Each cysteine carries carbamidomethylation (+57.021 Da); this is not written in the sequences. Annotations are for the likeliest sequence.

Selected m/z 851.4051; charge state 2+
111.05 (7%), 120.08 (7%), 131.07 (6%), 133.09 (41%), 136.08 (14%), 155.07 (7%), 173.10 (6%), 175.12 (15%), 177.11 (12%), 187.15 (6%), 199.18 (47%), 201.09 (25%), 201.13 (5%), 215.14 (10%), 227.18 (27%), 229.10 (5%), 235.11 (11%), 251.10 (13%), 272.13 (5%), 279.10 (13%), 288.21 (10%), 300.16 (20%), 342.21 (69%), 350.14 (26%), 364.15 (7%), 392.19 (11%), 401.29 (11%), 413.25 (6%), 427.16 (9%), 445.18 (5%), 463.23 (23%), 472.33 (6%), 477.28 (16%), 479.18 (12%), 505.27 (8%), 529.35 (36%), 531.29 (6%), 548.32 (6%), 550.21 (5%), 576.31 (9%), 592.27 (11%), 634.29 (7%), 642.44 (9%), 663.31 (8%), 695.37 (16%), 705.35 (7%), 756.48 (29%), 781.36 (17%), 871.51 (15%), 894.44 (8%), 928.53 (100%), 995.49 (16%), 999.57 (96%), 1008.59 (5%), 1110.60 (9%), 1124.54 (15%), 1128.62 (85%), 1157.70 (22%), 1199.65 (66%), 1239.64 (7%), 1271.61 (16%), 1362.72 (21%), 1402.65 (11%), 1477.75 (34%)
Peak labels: b2 at 201.09 | b3 at 300.16 | y6 at 781.36 | y8 at 995.49 | y10 at 1271.61 | y1 at 175.12 | y9 at 1124.54 | y11 at 1402.65 | y7 at 894.44 | imm F at 120.08 | y5 at 634.29 | a2 at 173.10
Assignment: EAVMFETLFEENSR
Assignment confidence: very likely
Other candidates: -
PTMs: none; Calculated monoisotopic mass: 1700.7716 Da; Backbone bonds with an ion: 9 of 13; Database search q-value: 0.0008; Organism: Brochothrix thermosphacta; Measured neutral mass: 1700.796 Da

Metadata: Sample conditions: material: bacterial cells; medium: meat simulation medium; time: exponential growth phase. Digestion: trypsin. Instrument and fragmentation method: Q Exactive HF-X, HCD.